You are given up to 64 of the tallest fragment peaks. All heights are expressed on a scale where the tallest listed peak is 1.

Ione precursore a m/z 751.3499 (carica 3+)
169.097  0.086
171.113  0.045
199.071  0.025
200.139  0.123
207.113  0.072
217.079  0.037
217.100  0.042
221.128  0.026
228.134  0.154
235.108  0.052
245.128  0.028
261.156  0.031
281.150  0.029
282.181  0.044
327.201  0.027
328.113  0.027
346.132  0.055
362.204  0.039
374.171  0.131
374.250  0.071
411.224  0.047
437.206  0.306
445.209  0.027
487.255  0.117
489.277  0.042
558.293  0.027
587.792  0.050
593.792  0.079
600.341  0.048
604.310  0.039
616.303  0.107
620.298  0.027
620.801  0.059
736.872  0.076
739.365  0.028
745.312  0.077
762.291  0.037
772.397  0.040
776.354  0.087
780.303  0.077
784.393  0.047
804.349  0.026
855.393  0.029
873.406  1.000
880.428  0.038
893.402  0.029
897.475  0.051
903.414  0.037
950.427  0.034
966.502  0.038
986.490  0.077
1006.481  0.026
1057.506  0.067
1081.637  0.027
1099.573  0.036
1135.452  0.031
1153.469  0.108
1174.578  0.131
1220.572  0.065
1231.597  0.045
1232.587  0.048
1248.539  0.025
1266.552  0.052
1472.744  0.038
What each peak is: y3 +ARK at 374.25, y4 +D at 489.28, y5 +D at 604.31, y7 +GD at 776.35, y8 +P at 873.41, y8(2+) at 437.21, y9 +I at 986.49, y10 +L at 1099.57, y13 +PFE at 1472.74, y13(2+) at 736.87, y14(2+) +A at 772.40, y16(2+) +SE at 880.43, b2 +FS at 235.11, b7 at 780.30, b10 +PFE at 1153.47, b11 +L at 1266.55, y8-H2O at 855.39, b2-H2O at 217.10, b7-H2O at 762.29, b10-H2O at 1135.45, b11-H2O at 1248.54, a2 at 207.11, AP internal at 169.10, PF internal at 245.13, PFE internal at 374.17, EAPF internal at 445.21, PFEL internal at 487.26, PFELI internal at 600.34
Likeliest peptide: FSEESEAPFELIPGDDDARK - 0.99
Mods: none | Formula: C98H146N24O37 | Explained intensity: 60% | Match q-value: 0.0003 | Residues the ladder does not order: F1-S2, S5-E6, P8-E10, G14-D15, A18-K20

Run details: Conditions of this sample: organism: Synechococcus; treatment: cyanophage infection. Protein cleavage by trypsin. Acquisition: HCD on Q Exactive.